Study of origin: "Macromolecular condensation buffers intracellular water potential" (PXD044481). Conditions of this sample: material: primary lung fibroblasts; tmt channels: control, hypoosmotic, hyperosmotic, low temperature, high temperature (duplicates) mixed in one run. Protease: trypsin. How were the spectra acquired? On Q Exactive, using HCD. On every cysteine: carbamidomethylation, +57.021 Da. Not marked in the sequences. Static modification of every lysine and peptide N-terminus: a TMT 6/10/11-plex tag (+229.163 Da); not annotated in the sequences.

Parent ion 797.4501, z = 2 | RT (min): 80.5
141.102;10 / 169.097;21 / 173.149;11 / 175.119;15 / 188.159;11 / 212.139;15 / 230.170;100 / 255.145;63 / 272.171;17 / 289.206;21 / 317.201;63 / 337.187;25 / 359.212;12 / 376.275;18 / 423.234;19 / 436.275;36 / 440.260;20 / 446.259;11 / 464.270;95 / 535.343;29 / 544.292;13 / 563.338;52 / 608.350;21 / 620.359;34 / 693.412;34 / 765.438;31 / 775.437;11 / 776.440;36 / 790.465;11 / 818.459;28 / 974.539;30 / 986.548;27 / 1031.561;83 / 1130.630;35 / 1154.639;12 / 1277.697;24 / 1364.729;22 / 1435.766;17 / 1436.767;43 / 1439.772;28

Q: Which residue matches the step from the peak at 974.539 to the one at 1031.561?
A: Peak-to-peak difference 57.022; matches glycine (G), residue mass 57.021.

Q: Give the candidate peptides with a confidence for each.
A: SFVGPTPAPAPAPR, 0.99

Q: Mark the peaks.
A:
PA-CO internal: 141.102
PA internal: 169.097
y1: 175.119
tag ion: 230.170
y2-NH3: 255.145
y2: 272.171
a1: 289.206
b1: 317.201
PAPA internal: 337.187
y4-NH3: 423.234
a2: 436.275
y4: 440.260
b2-H2O: 446.259
b2: 464.270
a3: 535.343
b3: 563.338
y6: 608.350
b4: 620.359
y8: 776.440
a6: 790.465
b6: 818.459
y10: 974.539
b8: 986.548
y11: 1031.561
y12: 1130.630
b10: 1154.639
y13: 1277.697